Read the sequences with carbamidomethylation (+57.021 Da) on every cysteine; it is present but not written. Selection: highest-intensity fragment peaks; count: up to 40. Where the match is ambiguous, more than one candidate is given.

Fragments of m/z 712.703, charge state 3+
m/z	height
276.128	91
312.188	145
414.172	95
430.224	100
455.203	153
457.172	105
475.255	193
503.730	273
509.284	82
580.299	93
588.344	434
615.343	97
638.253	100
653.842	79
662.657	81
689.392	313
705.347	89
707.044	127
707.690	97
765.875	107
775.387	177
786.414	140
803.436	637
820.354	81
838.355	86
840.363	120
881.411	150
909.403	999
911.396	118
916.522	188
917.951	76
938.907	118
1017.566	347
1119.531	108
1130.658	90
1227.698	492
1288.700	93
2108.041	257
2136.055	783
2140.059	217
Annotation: 475.255 y5, 588.344 y6, 689.392 y7, 803.436 y8, 916.522 y9, 1017.566 y10, 509.284 y10^2, 1130.658 y11, 1227.698 y12, 638.253 b6, 838.355 b8, 909.403 b9, 455.203 b9^2, 503.730 b10^2, 1119.531 b11, 786.414 y8-17, 820.354 b8-18, 765.875 b15-18^2, 881.411 a9, 312.188 int(PIT), 430.224 int(TLNT)
Peptide: AEHANDSLAPITLNTITAAGR, 99%
PTMs: none; Intensity explained: 64%; Backbone bonds with an ion: 10 of 20; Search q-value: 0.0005; Protein match: Electron transfer flavoprotein subunit alpha, mitochondrial (Etfa, Q99LC5); Residues: 26-46; Measured neutral mass: 2135.087 Da; Cleavage: one end was not made by the enzyme

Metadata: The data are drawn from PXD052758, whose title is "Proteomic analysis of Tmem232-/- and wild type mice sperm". Species sampled: Mus musculus. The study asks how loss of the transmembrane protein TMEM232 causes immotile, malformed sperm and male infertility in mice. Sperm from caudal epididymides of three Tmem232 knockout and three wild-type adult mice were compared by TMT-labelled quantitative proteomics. Experimental condition: material: sperm from caudal epididymis; time: 8 weeks old; multiplexed genotypes: Tmem232 knockout and wild type. Digested with trypsin. The mass spectrometer used for acquisition was timsTOF Pro. Multiply charged fragments may be listed at their singly charged m/z, since the data were charge-deconvoluted.